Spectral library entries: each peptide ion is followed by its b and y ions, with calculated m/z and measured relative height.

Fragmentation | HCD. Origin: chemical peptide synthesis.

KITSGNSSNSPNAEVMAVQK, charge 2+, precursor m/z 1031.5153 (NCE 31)
m/z 147.113 I 235 "y1"
m/z 242.186 I 118 "b2"
m/z 275.171 I 941 "y2"
m/z 343.234 I 235 "b3"
m/z 374.240 I 765 "y3"
m/z 430.266 I 118 "b4"
m/z 445.277 I 765 "y4"
m/z 487.287 I 59 "b5"
m/z 576.317 I 824 "y5"
m/z 601.330 I 177 "b6"
m/z 629.805 I 353 "b13^2+"
m/z 675.386 I 471 "y6"
m/z 688.362 I 118 "b7"
m/z 694.326 I 941 "b14^2+"
m/z 743.860 I 765 "b15^2+"
m/z 775.394 I 118 "b8"
m/z 804.428 I 294 "y7"
m/z 809.380 I 235 "b16^2+"
m/z 844.899 I 177 "b17^2+"
m/z 875.466 I 177 "y8"
m/z 889.437 I 353 "b9"
m/z 910.926 I 177 "y18^2+"
m/z 958.463 I 177 "b19^2+"
m/z 976.469 I 588 "b10"
m/z 1086.561 I 1000 "y10"
m/z 1173.593 I 353 "y11"
m/z 1187.565 I 177 "b12"
m/z 1258.602 I 177 "b13"
m/z 1287.636 I 294 "y12"
m/z 1374.668 I 235 "y13"
m/z 1387.645 I 294 "b14"
m/z 1461.700 I 235 "y14"
m/z 1486.713 I 353 "b15"
m/z 1575.743 I 118 "y15"
m/z 1617.754 I 294 "b16"
m/z 1632.765 I 177 "y16"
m/z 1688.791 I 177 "b17"
m/z 1719.797 I 177 "y17"
m/z 1787.859 I 177 "b18"
m/z 1820.844 I 235 "y18"
m/z 1933.928 I 59 "y19"

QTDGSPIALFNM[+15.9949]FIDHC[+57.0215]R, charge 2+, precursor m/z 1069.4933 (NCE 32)
m/z 175.119 I 380 "y1"
m/z 230.114 I 174 "b2"
m/z 335.150 I 391 "y2"
m/z 472.209 I 1000 "y3"
m/z 489.194 I 370 "b5"
m/z 587.235 I 793 "y4"
m/z 684.813 I 109 "y10^2+"
m/z 700.320 I 293 "y5"
m/z 720.332 I 337 "y11^2+"
m/z 770.368 I 109 "b8"
m/z 825.400 I 793 "y13^2+"
m/z 847.388 I 435 "y6"
m/z 1108.466 I 620 "y8"
m/z 1255.535 I 652 "y9"
m/z 1368.619 I 543 "y10"
m/z 1439.656 I 565 "y11"

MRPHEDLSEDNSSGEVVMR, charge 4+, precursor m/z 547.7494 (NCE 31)
m/z 175.119 I 230 "y1"
m/z 203.118 I 30 "y3^2+"
m/z 252.652 I 50 "y4^2+"
m/z 261.634 I 40 "b4^2+"
m/z 288.149 I 190 "b2"
m/z 306.159 I 290 "y2"
m/z 326.155 I 60 "b5^2+"
m/z 383.669 I 330 "b6^2+"
m/z 385.202 I 20 "b3"
m/z 389.200 I 20 "y7^2+"
m/z 405.228 I 720 "y3"
m/z 440.211 I 240 "b7^2+"
m/z 471.202 I 80 "b12^3+"
m/z 483.727 I 240 "b8^2+"
m/z 504.296 I 790 "y4"
m/z 522.261 I 120 "b4"
m/z 548.248 I 480 "b9^2+"
m/z 605.761 I 800 "b10^2+"
m/z 633.339 I 280 "y5"
m/z 651.303 I 100 "b5"
m/z 662.783 I 460 "b11^2+"
m/z 686.317 I 20 "y18^3+"
m/z 690.360 I 1000 "y6"
m/z 749.815 I 30 "b13^2+"
m/z 766.330 I 140 "b6"
m/z 777.392 I 460 "y7"
m/z 842.847 I 80 "b15^2+"
m/z 864.424 I 90 "y8"
m/z 879.414 I 160 "b7"
m/z 966.446 I 70 "b8"
m/z 1095.489 I 60 "b9"
m/z 1324.559 I 30 "b11"

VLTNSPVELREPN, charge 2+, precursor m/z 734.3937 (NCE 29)
m/z 133.061 I 30 "y1"
m/z 213.160 I 310 "b2"
m/z 230.114 I 140 "y2"
m/z 314.207 I 100 "b3"
m/z 477.256 I 150 "y8^2+"
m/z 515.257 I 170 "y4"
m/z 520.772 I 60 "y9^2+"
m/z 628.341 I 230 "y5"
m/z 757.384 I 160 "y6"
m/z 856.452 I 80 "y7"
m/z 953.505 I 1000 "y8"
m/z 1040.537 I 220 "y9"
m/z 1109.631 I 50 "b10"
m/z 1154.580 I 190 "y10"
m/z 1255.628 I 240 "y11"

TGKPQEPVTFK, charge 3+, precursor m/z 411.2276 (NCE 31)
m/z 147.113 I 1000 "y1"
m/z 159.076 I 140 "b2"
m/z 287.171 I 50 "b3"
m/z 294.181 I 340 "y2"
m/z 296.179 I 190 "y5^2+"
m/z 369.693 I 90 "b7^2+"
m/z 395.229 I 490 "y3"
m/z 473.256 I 630 "y8^2+"
m/z 494.297 I 200 "y4"
m/z 512.283 I 170 "b5"
m/z 537.303 I 60 "y9^2+"
m/z 565.814 I 70 "y10^2+"
m/z 591.350 I 570 "y5"
m/z 641.325 I 130 "b6"
m/z 720.393 I 130 "y6"
m/z 837.446 I 50 "b8"
m/z 848.451 I 50 "y7"
m/z 945.504 I 330 "y8"

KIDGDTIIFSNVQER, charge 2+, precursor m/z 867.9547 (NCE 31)
m/z 175.119 I 200 "y1"
m/z 242.186 I 140 "b2"
m/z 304.162 I 40 "y2"
m/z 357.213 I 270 "b3"
m/z 432.220 I 70 "y3"
m/z 529.262 I 260 "b5"
m/z 531.289 I 90 "y4"
m/z 630.309 I 70 "b6"
m/z 645.331 I 120 "y5"
m/z 732.363 I 390 "y6"
m/z 743.393 I 200 "b7"
m/z 803.907 I 50 "y14^2+"
m/z 856.477 I 160 "b8"
m/z 879.432 I 890 "y7"
m/z 992.516 I 1000 "y8"
m/z 1003.546 I 70 "b9"
m/z 1090.578 I 50 "b10"
m/z 1105.600 I 350 "y9"
m/z 1206.648 I 520 "y10"
m/z 1303.689 I 40 "b12"
m/z 1321.675 I 120 "y11"
m/z 1378.696 I 500 "y12"
m/z 1493.723 I 860 "y13"
m/z 1606.807 I 220 "y14"

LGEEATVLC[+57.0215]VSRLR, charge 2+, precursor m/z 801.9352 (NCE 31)
m/z 171.113 I 125 "b2"
m/z 175.119 I 966 "y1"
m/z 288.203 I 216 "y2"
m/z 300.155 I 250 "b3"
m/z 429.198 I 239 "b4"
m/z 500.235 I 182 "b5"
m/z 501.797 I 91 "y8^2+"
m/z 531.336 I 102 "y4"
m/z 552.321 I 125 "y9^2+"
m/z 587.840 I 1000 "y10^2+"
m/z 601.283 I 114 "b6"
m/z 652.361 I 739 "y11^2+"
m/z 700.351 I 216 "b7"
m/z 716.882 I 261 "y12^2+"
m/z 790.435 I 261 "y6"
m/z 903.519 I 375 "y7"
m/z 1002.588 I 102 "y8"
m/z 1103.635 I 136 "y9"
m/z 1315.667 I 136 "b12"
m/z 1428.752 I 330 "b13"

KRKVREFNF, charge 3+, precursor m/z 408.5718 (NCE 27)
m/z 166.086 I 240 "y1"
m/z 334.738 I 10 "b5^2+"
m/z 399.259 I 30 "b6^2+"
m/z 472.793 I 70 "b7^2+"
m/z 529.815 I 1000 "b8^2+"

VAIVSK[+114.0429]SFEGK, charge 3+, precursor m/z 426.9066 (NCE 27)
m/z 147.113 I 90 "y1"
m/z 171.113 I 780 "b2"
m/z 204.134 I 550 "y2"
m/z 240.626 I 10 "y4^2+"
m/z 284.197 I 330 "b3"
m/z 333.177 I 190 "y3"
m/z 383.265 I 50 "b4"
m/z 405.211 I 110 "y6^2+"
m/z 448.727 I 550 "y7^2+"
m/z 480.245 I 280 "y4"
m/z 498.261 I 680 "y8^2+"
m/z 554.803 I 230 "y9^2+"
m/z 567.277 I 770 "y5"
m/z 590.322 I 130 "y10^2+"
m/z 809.415 I 230 "y6"
m/z 896.447 I 1000 "y7"
m/z 995.516 I 410 "y8"

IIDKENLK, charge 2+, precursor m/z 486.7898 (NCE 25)
m/z 147.113 I 110 "y1"
m/z 227.175 I 340 "b2"
m/z 260.197 I 20 "y2"
m/z 316.192 I 20 "y5^2+"
m/z 342.202 I 70 "b3"
m/z 373.706 I 170 "y6^2+"
m/z 374.240 I 40 "y3"
m/z 430.248 I 520 "y7^2+"
m/z 503.282 I 90 "y4"
m/z 599.340 I 20 "b5"
m/z 631.377 I 130 "y5"
m/z 713.383 I 40 "b6"
m/z 746.404 I 1000 "y6"
m/z 826.467 I 60 "b7"
m/z 859.488 I 180 "y7"

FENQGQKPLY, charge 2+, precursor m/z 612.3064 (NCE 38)
m/z 182.081 I 610 "y1"
m/z 277.118 I 1000 "b2"
m/z 295.165 I 310 "y2"
m/z 391.161 I 240 "b3"
m/z 392.218 I 840 "y3"
m/z 519.220 I 70 "b4"
m/z 520.313 I 450 "y4"
m/z 576.241 I 70 "b5"
m/z 648.372 I 30 "y5"
m/z 704.300 I 20 "b6"
m/z 705.393 I 150 "y6"
m/z 832.395 I 10 "b7"
m/z 833.452 I 20 "y7"
m/z 929.448 I 20 "b8"
m/z 947.495 I 50 "y8"
m/z 1076.537 I 20 "y9"

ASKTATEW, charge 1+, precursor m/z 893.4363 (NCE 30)
m/z 159.076 I 230 "b2"
m/z 205.097 I 170 "y1"
m/z 287.171 I 470 "b3"
m/z 334.140 I 130 "y2"
m/z 388.219 I 1000 "b4"
m/z 459.256 I 800 "b5"
m/z 560.304 I 560 "b6"
m/z 607.272 I 150 "y5"
m/z 689.346 I 660 "b7"
m/z 735.367 I 260 "y6"